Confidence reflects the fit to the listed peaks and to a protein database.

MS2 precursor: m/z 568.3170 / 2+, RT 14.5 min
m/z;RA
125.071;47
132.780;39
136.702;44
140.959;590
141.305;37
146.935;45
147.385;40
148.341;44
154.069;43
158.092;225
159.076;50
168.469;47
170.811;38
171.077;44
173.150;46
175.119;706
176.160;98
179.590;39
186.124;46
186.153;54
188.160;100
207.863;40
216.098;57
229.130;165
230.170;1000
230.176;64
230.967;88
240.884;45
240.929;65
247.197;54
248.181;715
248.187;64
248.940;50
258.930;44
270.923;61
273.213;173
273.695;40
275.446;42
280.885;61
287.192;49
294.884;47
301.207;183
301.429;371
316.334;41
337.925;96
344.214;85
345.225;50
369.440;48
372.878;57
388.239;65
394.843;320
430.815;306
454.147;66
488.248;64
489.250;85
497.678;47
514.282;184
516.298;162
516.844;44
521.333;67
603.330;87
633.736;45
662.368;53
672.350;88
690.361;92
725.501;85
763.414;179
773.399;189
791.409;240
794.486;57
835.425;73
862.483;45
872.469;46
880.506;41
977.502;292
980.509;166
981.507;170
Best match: [TMT6plex]-ASQSSTVAR
ID confidence: 0.99
Mods: a TMT 6/10/11-plex tag on the N-terminus; Chemical formula: C43[13C]4H83N14[15N]O17; Backbone bonds with an ion: 7 of 8; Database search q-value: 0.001; Source protein: Interleukin-1 receptor-associated kinase 1 (Irak1, Q62406); Location: 372-380
Fragment annotation:
y1+ +R 175.119
y3+ +VA 345.225
y8+ 835.425
b1+ +[TMT6plex]-A 301.207
b2+ +S 388.239
b3+ +Q 516.298
b4+ +S 603.330
b5+ +S 690.361
b6+ +T 791.409
y1-NH3+ 158.092
y2-NH3+ 229.130
b5-H2O+ 672.350
b6-H2O+ 773.399
b7-H2O+ 872.469
a1+ 273.213
a5+ 662.368
a6+ 763.414
cleaved tag 230.170

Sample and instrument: organism=Mus musculus. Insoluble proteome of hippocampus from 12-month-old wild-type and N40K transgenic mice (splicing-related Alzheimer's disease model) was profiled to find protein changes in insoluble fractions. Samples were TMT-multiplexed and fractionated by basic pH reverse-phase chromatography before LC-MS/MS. Experimental condition: run type: fraction series; material: hippocampus; time: 12 months of age; extract: RIPA-insoluble fraction (8 M urea, 2% SDS); tmt mix: wild type and N40K transgenic; fraction: 25. Proteolytic enzyme: trypsin. MS instrument: Q Exactive HF | fragmentation: HCD.